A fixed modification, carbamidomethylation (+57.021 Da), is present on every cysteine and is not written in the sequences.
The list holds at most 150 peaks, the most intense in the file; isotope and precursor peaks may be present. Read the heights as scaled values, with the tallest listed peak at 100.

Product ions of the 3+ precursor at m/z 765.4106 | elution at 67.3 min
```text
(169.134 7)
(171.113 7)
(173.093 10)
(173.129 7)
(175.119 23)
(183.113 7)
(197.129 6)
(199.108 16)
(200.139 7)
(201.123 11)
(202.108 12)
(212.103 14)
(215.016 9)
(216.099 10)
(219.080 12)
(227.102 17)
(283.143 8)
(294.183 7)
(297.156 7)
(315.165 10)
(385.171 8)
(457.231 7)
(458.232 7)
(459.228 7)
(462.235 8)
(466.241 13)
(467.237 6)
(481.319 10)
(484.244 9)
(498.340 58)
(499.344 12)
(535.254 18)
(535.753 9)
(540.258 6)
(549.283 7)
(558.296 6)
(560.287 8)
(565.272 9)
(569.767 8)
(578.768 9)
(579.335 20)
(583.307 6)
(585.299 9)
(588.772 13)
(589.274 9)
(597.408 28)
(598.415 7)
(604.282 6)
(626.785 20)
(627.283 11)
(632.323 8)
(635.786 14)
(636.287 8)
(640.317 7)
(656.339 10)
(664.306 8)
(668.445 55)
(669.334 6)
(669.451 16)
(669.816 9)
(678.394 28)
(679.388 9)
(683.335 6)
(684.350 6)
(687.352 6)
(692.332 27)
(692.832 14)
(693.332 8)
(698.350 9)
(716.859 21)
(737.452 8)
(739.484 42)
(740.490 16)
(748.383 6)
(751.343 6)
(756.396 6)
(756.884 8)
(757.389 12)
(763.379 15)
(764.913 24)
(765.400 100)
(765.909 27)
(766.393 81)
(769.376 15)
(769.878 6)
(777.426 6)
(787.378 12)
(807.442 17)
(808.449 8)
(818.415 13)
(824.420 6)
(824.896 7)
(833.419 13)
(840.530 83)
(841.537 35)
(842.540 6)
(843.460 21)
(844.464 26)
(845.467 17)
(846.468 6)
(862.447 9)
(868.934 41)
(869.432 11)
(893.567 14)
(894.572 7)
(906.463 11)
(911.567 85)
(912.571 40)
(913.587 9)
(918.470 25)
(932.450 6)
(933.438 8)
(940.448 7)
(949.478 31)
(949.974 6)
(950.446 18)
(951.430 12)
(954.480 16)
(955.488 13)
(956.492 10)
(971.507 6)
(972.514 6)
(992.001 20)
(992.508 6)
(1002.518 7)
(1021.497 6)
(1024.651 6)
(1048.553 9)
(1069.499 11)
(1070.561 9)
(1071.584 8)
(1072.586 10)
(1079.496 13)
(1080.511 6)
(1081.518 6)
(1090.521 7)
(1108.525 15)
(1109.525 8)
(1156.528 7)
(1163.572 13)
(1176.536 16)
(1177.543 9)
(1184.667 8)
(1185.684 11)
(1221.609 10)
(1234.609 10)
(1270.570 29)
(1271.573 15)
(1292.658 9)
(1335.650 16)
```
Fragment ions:
y1	175.119
y4	498.340
y5	597.408
y6	668.445
y7	739.484
y8	840.530
y9	911.567
y10	1024.651
b2	201.123
b4	466.241
b6	678.394
b7	807.442
b8	954.480
b9	1069.499
b9(2+)	535.254
b10	1156.528
b10(2+)	578.768
b11	1270.570
b11(2+)	635.786
b12(2+)	692.332
y4-17	481.319
b2-18	183.113
b10-18(2+)	569.767
b11-18(2+)	626.785
b14-18(2+)	769.376
a2	173.129
int VP-28	169.134
int AV	171.113
int AT	173.093
int VP	197.129
int SNI-18	297.156
int SNI	315.165
y4 13C	499.344
b9(2+) 13C	535.753
y5 13C	598.415
b11-18(2+) 13C	627.283
b11(2+) 13C	636.287
y6 13C	669.451
b12(2+) 13C	692.832
b12(2+) 13C2	693.332
y7 13C	740.490
b14-18(2+) 13C	769.878
b7 13C	808.449
y8 13C	841.537
y8 13C2	842.540
y9 13C	912.571
b8 13C	955.488
b8 13C2	956.492
b11 13C	1271.573
Call: VTQHIVEM(+15.99)DSNIATAAVPLLR
Confidence: 99%
Alternatives: -
Mass error: -0.0 ppm | Share of listed intensity explained: 43% | Cleavages seen: 15 of 20 | Protein match: NAD(P)-binding domain-containing protein (Esi_0047_0087, D7G2A4) | Location: 22-42 | Taxon: Ectocarpus siliculosus | Measured neutral mass: 2293.210 Da | Order not fixed by the main ion series: V1-T2, Q3-H4, I5-V6, P18-L20

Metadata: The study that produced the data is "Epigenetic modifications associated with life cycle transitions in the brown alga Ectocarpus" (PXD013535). Material from Ectocarpus siliculosus was analysed. Conditions of this sample: strain: Ec32; material: histones from isolated nuclei; extract: acid-extracted histones, SDS-PAGE gel band, protease digest. Cleavage enzyme: trypsin. Data were collected with HCD fragmentation on Q Exactive HF-X.